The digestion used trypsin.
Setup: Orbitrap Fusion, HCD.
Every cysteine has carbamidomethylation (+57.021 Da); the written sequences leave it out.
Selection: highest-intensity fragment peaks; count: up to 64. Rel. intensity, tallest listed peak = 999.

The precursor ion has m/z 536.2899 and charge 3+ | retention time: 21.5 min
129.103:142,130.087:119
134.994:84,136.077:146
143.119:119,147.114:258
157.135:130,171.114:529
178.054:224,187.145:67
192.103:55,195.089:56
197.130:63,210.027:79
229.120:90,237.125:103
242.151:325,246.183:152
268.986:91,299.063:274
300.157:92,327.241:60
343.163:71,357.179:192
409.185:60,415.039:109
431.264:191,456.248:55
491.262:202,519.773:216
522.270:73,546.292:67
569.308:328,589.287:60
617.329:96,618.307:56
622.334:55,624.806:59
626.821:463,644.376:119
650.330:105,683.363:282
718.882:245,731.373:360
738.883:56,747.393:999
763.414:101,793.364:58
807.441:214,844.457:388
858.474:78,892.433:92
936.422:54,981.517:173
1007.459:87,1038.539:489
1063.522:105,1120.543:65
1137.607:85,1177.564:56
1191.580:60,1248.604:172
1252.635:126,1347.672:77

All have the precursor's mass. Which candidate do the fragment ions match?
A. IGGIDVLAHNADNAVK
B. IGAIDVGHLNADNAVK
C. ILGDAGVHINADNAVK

B, IGAIDVGHLNADNAVK. Count of matched b and y ions: 10 for A, 21 for B and 13 for C.

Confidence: 0.99
Peak assignments: 129.10 [y1-18] | 130.09 [y1-17] | 143.12 [a2] | 147.11 [y1] | 171.11 [b2] | 195.09 [GH internal] | 229.12 [ID internal] | 242.15 [b3] | 246.18 [y2] | 300.16 [AID internal] | 357.18 [GAID internal] | 409.19 [DVGH internal] | 431.26 [y4] | 491.26 [y9^2] | 519.77 [y10^2] | 546.29 [y5] | 569.31 [y11^2] | 617.33 [y6] | 618.31 [y12-17^2] | 626.82 [y12^2] | 683.36 [y13^2] | 718.88 [y14^2] | 731.37 [y7] | 738.88 [y15-17^2] | 747.39 [y15^2] | 763.41 [b8] | 844.46 [y8] | 981.52 [y9] | 1038.54 [y10] | 1137.61 [y11] | 1252.64 [y12]